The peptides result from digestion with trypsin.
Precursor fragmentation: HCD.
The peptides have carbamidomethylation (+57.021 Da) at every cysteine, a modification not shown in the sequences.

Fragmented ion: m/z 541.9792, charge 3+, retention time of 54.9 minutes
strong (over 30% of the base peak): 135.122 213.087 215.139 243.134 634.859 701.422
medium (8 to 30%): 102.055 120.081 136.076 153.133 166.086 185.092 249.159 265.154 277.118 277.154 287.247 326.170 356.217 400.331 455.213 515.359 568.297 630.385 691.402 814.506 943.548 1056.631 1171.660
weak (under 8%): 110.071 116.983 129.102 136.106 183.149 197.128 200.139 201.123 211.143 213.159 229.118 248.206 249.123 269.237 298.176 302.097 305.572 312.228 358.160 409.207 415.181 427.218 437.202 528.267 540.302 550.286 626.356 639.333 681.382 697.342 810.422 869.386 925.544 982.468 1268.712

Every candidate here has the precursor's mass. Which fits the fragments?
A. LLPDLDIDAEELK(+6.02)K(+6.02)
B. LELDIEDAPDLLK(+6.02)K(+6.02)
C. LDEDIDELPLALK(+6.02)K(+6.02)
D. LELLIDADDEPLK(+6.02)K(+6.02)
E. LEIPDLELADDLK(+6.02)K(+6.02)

Best fit: E
Matched fragment ions of the b and y series: 3 for A, 8 for B, 5 for C, 8 for D and 18 for E.

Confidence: 0.99
Annotated peaks: {"imm. E": 102.055, "y1-H2O": 135.122, "y1-NH3": 136.106, "y1": 153.133, "int(IP-CO)": 183.149, "int(PD-CO)": 185.092, "int(DL-CO)": 201.123, "int(IP)": 211.143, "int(PD)": 213.087, "a2": 215.139, "int(DL)": 229.118, "b2": 243.134, "int(LK(+6.02))": 248.206, "y2-H2O": 269.237, "y2": 287.247, "int(ADD)": 302.097, "int(IPD)": 326.170, "b3": 356.217, "int(DLE)": 358.160, "y3": 400.331, "int(LADD)": 415.181, "int(EIPD)": 455.213, "y4": 515.359, "a5": 540.302, "b5-H2O": 550.286, "b5": 568.297, "y5": 630.385, "y11²⁺": 634.859, "int(PDLELA)": 639.333, "b6": 681.382, "y12²⁺": 691.402, "y6": 701.422, "b7": 810.422, "y7": 814.506, "y8-H2O": 925.544, "y8": 943.548, "y9": 1056.631, "y10": 1171.660, "y11": 1268.712}